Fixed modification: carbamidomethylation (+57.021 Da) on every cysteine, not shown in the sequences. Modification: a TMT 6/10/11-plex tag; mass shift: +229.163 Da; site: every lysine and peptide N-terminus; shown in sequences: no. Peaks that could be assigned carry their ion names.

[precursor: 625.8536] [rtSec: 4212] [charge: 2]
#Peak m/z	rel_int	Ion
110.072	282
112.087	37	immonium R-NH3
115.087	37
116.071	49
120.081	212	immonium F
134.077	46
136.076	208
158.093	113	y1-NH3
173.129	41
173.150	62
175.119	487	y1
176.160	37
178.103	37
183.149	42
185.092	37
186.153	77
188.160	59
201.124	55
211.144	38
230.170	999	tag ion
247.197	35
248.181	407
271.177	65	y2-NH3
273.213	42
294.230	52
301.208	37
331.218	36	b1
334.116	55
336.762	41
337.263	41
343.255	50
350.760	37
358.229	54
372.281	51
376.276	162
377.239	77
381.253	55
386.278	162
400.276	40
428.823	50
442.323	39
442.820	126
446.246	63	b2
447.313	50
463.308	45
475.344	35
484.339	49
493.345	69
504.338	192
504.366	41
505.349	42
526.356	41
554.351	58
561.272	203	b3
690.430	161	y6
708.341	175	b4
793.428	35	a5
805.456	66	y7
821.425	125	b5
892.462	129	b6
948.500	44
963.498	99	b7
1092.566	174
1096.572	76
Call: TDDFLAALR
Match probability: 99%
Mods: only the fixed ones; Error: +4.6 ppm; Intensity explained: 45%; Bond coverage: 8 of 8

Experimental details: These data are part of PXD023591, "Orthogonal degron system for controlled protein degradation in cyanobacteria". Sampled organism(s): Synechococcus elongatus PCC 7942 = FACHB-805. Sample conditions: strain: PCC 7942; method: TMT labelling, nanoLC-MS/MS Q Exactive HF-X, HCD DDA; mixed conditions: uninduced, 2 h induced, 4 h induced degron system (3 replicates each). Digestion enzyme: trypsin.